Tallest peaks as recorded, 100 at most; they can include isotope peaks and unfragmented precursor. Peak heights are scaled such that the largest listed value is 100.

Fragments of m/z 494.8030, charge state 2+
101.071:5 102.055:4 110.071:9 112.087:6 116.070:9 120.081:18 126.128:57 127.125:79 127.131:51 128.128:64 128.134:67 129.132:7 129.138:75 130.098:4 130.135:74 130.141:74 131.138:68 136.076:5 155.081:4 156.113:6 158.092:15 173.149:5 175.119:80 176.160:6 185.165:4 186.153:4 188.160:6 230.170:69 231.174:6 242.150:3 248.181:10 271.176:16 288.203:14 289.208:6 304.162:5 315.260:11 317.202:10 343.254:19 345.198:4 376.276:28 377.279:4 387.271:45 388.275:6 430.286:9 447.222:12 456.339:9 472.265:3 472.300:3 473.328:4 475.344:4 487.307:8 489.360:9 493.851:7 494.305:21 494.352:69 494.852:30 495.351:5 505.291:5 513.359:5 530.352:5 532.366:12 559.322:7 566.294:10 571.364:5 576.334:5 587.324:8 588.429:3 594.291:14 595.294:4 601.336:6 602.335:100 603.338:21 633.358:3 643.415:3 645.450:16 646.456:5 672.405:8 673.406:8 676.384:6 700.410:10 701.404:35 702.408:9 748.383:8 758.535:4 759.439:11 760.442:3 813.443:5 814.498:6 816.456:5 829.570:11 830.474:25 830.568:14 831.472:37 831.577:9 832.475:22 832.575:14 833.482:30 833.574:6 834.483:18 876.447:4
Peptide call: [TMT6plex]-SLGDVLR (confidence 99%)
Mods: a TMT 6/10/11-plex tag on the N-terminus; Elemental formula: C40[13C]4H78N11[15N]O13; Mass error: -0.1 ppm; Bonds covered: 6 of 6; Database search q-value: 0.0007; From protein: Translation initiation factor eIF2B subunit epsilon (Eif2b5, Q64350)
What each peak is:
m/z 175.12: y1
m/z 288.20: y2
m/z 387.27: y3
m/z 559.32: y5
m/z 672.41: y6
m/z 317.20: b1
m/z 430.29: b2
m/z 487.31: b3
m/z 602.34: b4
m/z 701.40: b5
m/z 158.09: y1-17
m/z 271.18: y2-17
m/z 673.41: a5
m/z 112.09: imm. R-17
m/z 230.17: whole tag
m/z 126.13: tag reporter
m/z 127.13: tag reporter
m/z 127.13: tag reporter
m/z 128.13: tag reporter
m/z 128.13: tag reporter
m/z 129.13: tag reporter
m/z 129.14: tag reporter
m/z 130.14: tag reporter
m/z 130.14: tag reporter
m/z 131.14: tag reporter
m/z 231.17: whole tag iso1
m/z 289.21: y2 iso1
m/z 388.28: y3 iso1
m/z 603.34: b4 iso1
m/z 702.41: b5 iso1

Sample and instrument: Sample organism: Rattus norvegicus. Experimental condition: strain: INS-1E; material: cell lysate; medium: Krebs-Ringer bicarbonate HEPES buffer; multiplexed conditions: high glucose 16.7 mM and low glucose 2.5 mM at 5, 30 and 60 min. The sample was digested using trypsin. The peptides were measured on LTQ Orbitrap Elite.